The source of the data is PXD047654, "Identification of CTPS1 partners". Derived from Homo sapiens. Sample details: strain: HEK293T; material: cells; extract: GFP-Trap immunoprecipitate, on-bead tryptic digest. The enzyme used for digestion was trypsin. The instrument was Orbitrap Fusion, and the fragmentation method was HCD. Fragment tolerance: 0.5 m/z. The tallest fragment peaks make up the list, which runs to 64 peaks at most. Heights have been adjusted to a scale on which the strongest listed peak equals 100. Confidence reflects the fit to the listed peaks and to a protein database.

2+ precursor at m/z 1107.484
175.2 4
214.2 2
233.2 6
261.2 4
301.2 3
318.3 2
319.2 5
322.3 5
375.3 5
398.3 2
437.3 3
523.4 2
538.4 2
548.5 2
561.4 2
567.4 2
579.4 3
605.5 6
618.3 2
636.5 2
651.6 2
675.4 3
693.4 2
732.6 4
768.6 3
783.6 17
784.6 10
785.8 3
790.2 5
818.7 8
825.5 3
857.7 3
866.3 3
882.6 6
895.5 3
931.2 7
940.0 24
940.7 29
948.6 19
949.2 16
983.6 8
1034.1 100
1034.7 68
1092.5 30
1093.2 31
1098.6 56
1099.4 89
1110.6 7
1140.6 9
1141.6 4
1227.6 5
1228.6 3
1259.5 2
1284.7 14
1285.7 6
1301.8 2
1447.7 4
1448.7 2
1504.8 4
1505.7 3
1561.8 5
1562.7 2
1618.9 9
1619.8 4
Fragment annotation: precursor-17^2+ = 1099.4, precursor-18^2+ = 1098.6, y20^2+ = 948.6, y14-17 = 1284.7, y12-17 = 1140.6, y18-17 = 1618.9, y14-17 13C = 1285.7, y2 = 322.3, y13-17 = 1227.6, y17-17 = 1561.8, b4 = 319.2, y16-17 = 1504.8, y15-17 = 1447.7, b2 = 175.2, y18-17 13C = 1619.8, y12-17 13C = 1141.6, b10-18 = 895.5, b4-18 = 301.2, b8-18 = 675.4, y16-17 13C = 1505.7, y17-17 13C = 1562.7, b3-18 = 214.2, y14 = 1301.8, b8 = 693.4, b7 = 636.5, b6-18 = 561.4, b7-18 = 618.3, y15-17 13C = 1448.7, b5-18 = 398.3
Best hit: SSGSPYGGGYGSGGGSGGYGSRRF
Probability correct: 0.90
Calculated mass: 2212.9522 Da
Explained intensity: 39%
Cleavages seen: 6 of 23
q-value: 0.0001
Source protein: Heterogeneous nuclear ribonucleoprotein A3 (HNRNPA3, P51991)
Organism: Homo sapiens
Observed mass: 2212.953 Da
Stretches of unproven order: G3-S4, P5-G7, G9-Y10, G11-R22, R23-F24